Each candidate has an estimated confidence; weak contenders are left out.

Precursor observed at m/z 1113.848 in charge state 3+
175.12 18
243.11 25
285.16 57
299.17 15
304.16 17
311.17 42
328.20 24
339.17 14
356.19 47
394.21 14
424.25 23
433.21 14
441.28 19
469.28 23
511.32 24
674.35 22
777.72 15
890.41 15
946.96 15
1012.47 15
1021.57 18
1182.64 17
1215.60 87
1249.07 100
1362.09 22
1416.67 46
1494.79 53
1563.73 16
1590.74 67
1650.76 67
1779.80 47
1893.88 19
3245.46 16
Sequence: LGNALMQDPSMSAMLESFSNPSNKDQLEER, probability 0.99
Modifications: none
Theoretical neutral mass: 3338.5217 Da
Intensity explained: 70%
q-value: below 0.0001
Observed mass: 3338.522 Da
Residues whose order the peaks leave open: L1-N3, M6-D8, P9-A13, S19-N20, P21-D25, Q26-L27
Explained peaks:
175.12 18 y1+
243.11 25 int(GNA)
285.16 57 b3+
299.17 15 int(NAL)
304.16 17 y2+
311.17 42 none
328.20 24 a4+
339.17 14 b4-NH3+
356.19 47 b4+
394.21 14 none
424.25 23 none
433.21 14 y3+
441.28 19 a5+
469.28 23 b5+
511.32 24 none
674.35 22 y5+
777.72 15 none
890.41 15 y15++
946.96 15 y16++
1012.47 15 y17++
1021.57 18 none
1182.64 17 none
1215.60 87 y10+
1249.07 100 y22++
1362.09 22 y24-NH3++
1416.67 46 y12+
1494.79 53 none
1563.73 16 y13+
1590.74 67 none
1650.76 67 y14+
1779.80 47 y15+
1893.88 19 none
3245.46 16 none

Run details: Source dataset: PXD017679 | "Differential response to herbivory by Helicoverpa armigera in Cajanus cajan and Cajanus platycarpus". The material is from Cajanus cajan. The sample was digested using trypsin. Spectrometer: Q Exactive HF.